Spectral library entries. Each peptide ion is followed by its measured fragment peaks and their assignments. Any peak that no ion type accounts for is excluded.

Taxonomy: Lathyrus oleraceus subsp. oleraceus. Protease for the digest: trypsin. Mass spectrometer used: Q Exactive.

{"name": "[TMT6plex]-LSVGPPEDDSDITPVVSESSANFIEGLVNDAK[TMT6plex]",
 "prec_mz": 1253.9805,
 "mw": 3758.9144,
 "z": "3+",
 "MZ": [120.0809, 155.0814, 169.1334, 186.0874, 197.1284, 215.1388, 217.0816, 230.1702, 234.1233, 262.1188, 296.1965, 298.1761, 315.2588, 324.1555, 343.2543, 376.2757, 383.2285, 402.2912, 430.2858, 439.1837, 447.3125, 457.1573, 501.3593, 511.3438, 529.3541, 554.2091, 562.3406, 586.3755, 599.3080, 676.3811, 775.4519, 888.5367, 909.5226, 945.5576, 1024.5508, 1056.5881, 1074.5999, 1139.5807, 1187.6833, 1323.6255, 1334.7448, 1341.6390, 1454.7271, 1555.7623],
 "h": [51, 53, 389, 48, 450, 86, 47, 510, 67, 63, 148, 84, 116, 55, 211, 388, 46, 94, 560, 50, 999, 48, 204, 67, 470, 64, 179, 561, 47, 464, 449, 72, 111, 557, 144, 80, 342, 241, 137, 53, 80, 795, 87, 131],
 "ion": ["immonium F", "internal GP", "internal PV-CO", "internal AN", "internal PV", "internal IT", "internal SE", "whole tag", "internal NF-CO", "internal NF", "internal PVV", "internal TPV", "a1+", "internal PPE", "b1+", "y1+", "internal PVVS", "a2+", "b2+", "internal PPED", "y2+", "internal PEDD", "a3+", "b3-H2O+", "b3+", "internal PPEDD", "y3+", "b4+", "internal PVVSES", "y4+", "y5+", "y6+", "b7+", "y7+", "b8+", "y8-H2O+", "y8+", "b9+", "y9+", "b11-H2O+", "y10+", "b11+", "b12+", "b13+"]}
Confidence in the match: confident

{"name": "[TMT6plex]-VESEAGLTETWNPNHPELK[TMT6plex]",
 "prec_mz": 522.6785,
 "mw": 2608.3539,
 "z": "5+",
 "MZ": [110.0716, 143.1179, 159.0917, 171.1127, 199.1078, 203.1026, 212.1030, 213.0871, 227.1026, 230.1702, 231.0975, 235.1188, 252.1087, 260.1392, 288.1334, 301.2435, 329.2385, 349.1618, 376.2755, 430.2861, 458.2812, 489.3597, 517.3184, 527.3030, 545.3133, 600.3916, 618.4021, 646.3606, 656.3450, 674.3556, 697.4420, 715.4550, 745.3925, 784.4045, 802.4144, 834.5027, 852.5146, 915.4996, 966.5598, 998.5315, 1046.5872, 1063.6119, 1160.6266, 1177.6508],
 "h": [277, 87, 386, 33, 33, 67, 70, 60, 54, 238, 82, 40, 46, 40, 41, 100, 185, 104, 215, 62, 320, 254, 71, 182, 261, 33, 150, 152, 84, 412, 32, 999, 142, 45, 328, 148, 163, 51, 38, 45, 100, 231, 58, 63],
 "ion": ["immonium H", "internal GL-CO", "immonium W", "internal GL", "internal PE-CO", "internal TE-CO", "internal NP", "internal TE-H2O", "internal PE", "whole tag", "internal TE", "internal HP", "internal NH", "internal TW-CO", "internal TW", "a1+", "b1+", "internal PNH", "y1+", "a2+", "b2+", "y2+", "a3+", "b3-H2O+", "b3+", "y3-H2O+", "y3+", "a4+", "b4-H2O+", "b4+", "y4-H2O+", "y4+", "b5+", "b6-H2O+", "b6+", "y5-H2O+", "y5+", "b7+", "y6+", "b8-H2O+", "y7-NH3+", "y7+", "y8-NH3+", "y8+"]}
Confidence in the match: confident

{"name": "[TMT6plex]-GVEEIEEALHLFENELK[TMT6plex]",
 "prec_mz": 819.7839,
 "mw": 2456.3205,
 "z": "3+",
 "MZ": [110.0716, 120.0809, 223.1555, 229.1167, 230.1703, 233.1648, 241.0805, 243.1338, 251.1505, 259.0924, 261.1593, 376.2748, 391.1613, 489.3613, 515.3026, 600.3925, 616.3503, 618.4043, 644.3452, 729.4331, 732.4467, 739.4195, 757.4297, 861.4916, 886.4731, 1008.5610, 1015.5129, 1086.5524, 1121.6499, 1199.6349],
 "h": [999, 144, 176, 35, 465, 55, 46, 50, 145, 133, 46, 489, 67, 320, 237, 80, 118, 67, 719, 67, 149, 72, 438, 81, 579, 203, 986, 928, 127, 372],
 "ion": ["immonium H", "immonium F", "internal LH-CO", "internal VE", "whole tag", "internal LF-CO", "internal EE-H2O", "internal EI", "internal LH", "internal EE", "internal LF", "y1+", "internal FEN", "y2+", "b3+", "y3-H2O+", "a4+", "y3+", "b4+", "a5+", "y4+", "b5-H2O+", "b5+", "y5+", "b6+", "y6+", "b7+", "b8+", "y7+", "b9+"]}
Confidence in the match: confident

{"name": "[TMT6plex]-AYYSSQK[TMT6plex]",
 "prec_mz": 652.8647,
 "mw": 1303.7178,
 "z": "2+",
 "MZ": [136.0757, 230.1701, 273.2123, 301.2070, 376.2755, 436.2763, 464.2708, 487.3070, 504.3344, 591.3657, 599.3398, 627.3333, 678.3994, 714.3649, 783.3859, 801.4030, 841.4610, 1004.5250],
 "h": [79, 999, 223, 363, 184, 132, 252, 23, 53, 68, 83, 171, 147, 117, 23, 36, 105, 96],
 "ion": ["immonium Y", "whole tag", "a1+", "b1+", "y1+", "a2+", "b2+", "y2-NH3+", "y2+", "y3+", "a3+", "b3+", "y4+", "b4+", "b5-H2O+", "b5+", "y5+", "y6+"]}
Confidence in the match: confident